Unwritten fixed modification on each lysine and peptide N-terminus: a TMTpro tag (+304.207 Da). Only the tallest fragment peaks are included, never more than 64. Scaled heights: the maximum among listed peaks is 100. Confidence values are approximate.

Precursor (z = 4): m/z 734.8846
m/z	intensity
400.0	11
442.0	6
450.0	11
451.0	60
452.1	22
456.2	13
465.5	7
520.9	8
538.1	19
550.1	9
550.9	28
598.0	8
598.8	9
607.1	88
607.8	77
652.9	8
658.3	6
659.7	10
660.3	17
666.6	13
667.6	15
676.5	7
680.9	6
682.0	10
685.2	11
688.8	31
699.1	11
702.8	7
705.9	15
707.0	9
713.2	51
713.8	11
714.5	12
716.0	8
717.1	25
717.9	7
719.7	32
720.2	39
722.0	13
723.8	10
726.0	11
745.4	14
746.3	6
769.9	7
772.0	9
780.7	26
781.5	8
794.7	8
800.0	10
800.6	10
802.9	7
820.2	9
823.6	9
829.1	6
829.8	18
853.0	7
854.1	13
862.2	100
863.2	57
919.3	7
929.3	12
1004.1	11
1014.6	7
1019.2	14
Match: LIEPTAGNIYIDGDM(+15.99)ITNM(+15.99)SK (confidence 99%)
PTMs: oxidation on M15 and oxidation on M19; Calculated mass: 2935.5168 Da; Error: -2.6 ppm; Intensity explained: 31%; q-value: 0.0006; Order not fixed by the main ion series: L1-E3, P4-A6, G7-I9, G13-I16
Annotated peaks:
y4^2+ 400.0
y1 451.0
y1 isotope 452.1
y2 538.1
b3 660.3
y9^2+ 666.6
y3 685.2
b10^2+ 688.8
b11^2+ 745.4
y11^2+ 780.7
b12^2+ 802.9
y12^2+ 862.2
b6 929.3
b16^2+ 1019.2

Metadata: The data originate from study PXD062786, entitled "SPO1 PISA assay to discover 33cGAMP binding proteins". Biological source: Bacillus phage SPO1. Sample details: material: phage-infected cell lysate; extract: soluble protein after heat treatment (PISA); multiplexed conditions: buffer control, 3′3′-cGAMP 200 µM, 3′3′-cGG 200 µM; heat gradient 48–58 °C. The enzyme used for digestion was trypsin. These are CID spectra acquired on Orbitrap Eclipse. MS2 resolution: low (0.5 m/z tolerance).